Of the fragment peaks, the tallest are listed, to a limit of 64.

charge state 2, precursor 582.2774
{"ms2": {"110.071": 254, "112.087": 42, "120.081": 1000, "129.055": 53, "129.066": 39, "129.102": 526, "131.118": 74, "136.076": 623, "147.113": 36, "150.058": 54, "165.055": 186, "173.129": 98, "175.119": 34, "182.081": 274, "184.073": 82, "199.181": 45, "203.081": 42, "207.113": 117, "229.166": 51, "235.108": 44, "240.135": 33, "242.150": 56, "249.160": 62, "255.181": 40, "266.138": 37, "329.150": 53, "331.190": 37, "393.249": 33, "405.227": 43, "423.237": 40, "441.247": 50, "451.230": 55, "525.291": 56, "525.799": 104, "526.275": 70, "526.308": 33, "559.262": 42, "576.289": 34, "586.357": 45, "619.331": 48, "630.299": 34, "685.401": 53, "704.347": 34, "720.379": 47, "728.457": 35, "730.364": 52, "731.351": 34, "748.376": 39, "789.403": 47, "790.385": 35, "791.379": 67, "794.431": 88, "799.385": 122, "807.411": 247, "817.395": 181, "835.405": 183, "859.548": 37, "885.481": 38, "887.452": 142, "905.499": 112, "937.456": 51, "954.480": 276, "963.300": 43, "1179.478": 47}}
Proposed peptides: {"QQRYATSFY": "99%"}
Modifications: none
Molecular formula: C53H74N14O16
Theoretical neutral mass: 1162.5407 Da
Precursor error: -0.4 ppm
Explained intensity: 43%
Protein match: La-related protein 4B (LARP4B, Q92615)
Residues: 334-342
Order not shown by the fragments: Q1-Y4, A5-T6
What each peak is:
mz,ion
182.081,y1+
329.150,y2+
576.289,b4+
748.376,b6+
835.405,b7+
559.262,b4-NH3+
630.299,b5-NH3+
730.364,b6-H2O+
731.351,b6-NH3+
817.395,b7-H2O+
720.379,a6+
807.411,a7+
112.087,Imm-R-NH3
120.081,Imm-F
136.076,Imm-Y

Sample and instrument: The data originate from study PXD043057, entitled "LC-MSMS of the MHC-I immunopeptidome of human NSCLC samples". The analysed material came from Homo sapiens. The sample: material: lung tumor tissue; clinical group: non-small cell lung carcinoma; extract: MHC class I immunoprecipitation (W6/32), eluted peptides. Digestion protocol: none (no protease). The spectra were recorded on orbitrap.